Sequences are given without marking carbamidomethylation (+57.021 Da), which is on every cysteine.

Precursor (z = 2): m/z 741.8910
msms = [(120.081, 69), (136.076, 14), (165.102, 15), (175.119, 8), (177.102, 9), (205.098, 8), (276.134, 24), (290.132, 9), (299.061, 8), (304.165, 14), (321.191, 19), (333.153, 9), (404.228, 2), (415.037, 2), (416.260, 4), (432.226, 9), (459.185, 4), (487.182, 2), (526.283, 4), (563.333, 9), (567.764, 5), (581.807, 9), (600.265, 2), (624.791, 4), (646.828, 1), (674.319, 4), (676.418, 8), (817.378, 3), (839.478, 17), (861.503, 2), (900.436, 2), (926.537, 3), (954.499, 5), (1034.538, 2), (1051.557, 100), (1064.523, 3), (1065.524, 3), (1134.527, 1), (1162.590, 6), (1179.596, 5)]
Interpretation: VGFQPDYLFQLR (prob. 0.99)
Mods: none | Chemical formula: C71H103N17O18 | Calculated mass: 1481.7667 Da | Precursor error: +0.5 ppm | Share of listed intensity explained: 76% | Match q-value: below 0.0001 | Protein match: Probable clathrin heavy chain 1 (chc-1, P34574) | Position in protein: 506-517 | Measured neutral mass: 1481.767 Da
Ions assigned: y8 1051.557 | immonium F 120.081 | int(FQ) 276.134 | y6 839.478 | b3 304.165 | immonium Y 136.076 | y4 563.333 | b4 432.226 | int(GF-CO) 177.102 | y9-NH3 2+ 581.807 | y5 676.418 | int(GF) 205.098 | y1 175.119 | y9-NH3 1162.590 | y7 954.499 | y9 1179.596 | y8 2+ 526.283 | y3 416.260 | a4 404.228 | y8-NH3 1034.538

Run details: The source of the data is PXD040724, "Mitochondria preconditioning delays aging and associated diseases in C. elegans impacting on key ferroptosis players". The analysed material came from Caenorhabditis elegans. Conditions of this sample: material: whole worms; extract: tryptic digest of worm lysate. Enzyme used for proteolysis: trypsin. Tandem mass spectra were obtained on Q Exactive.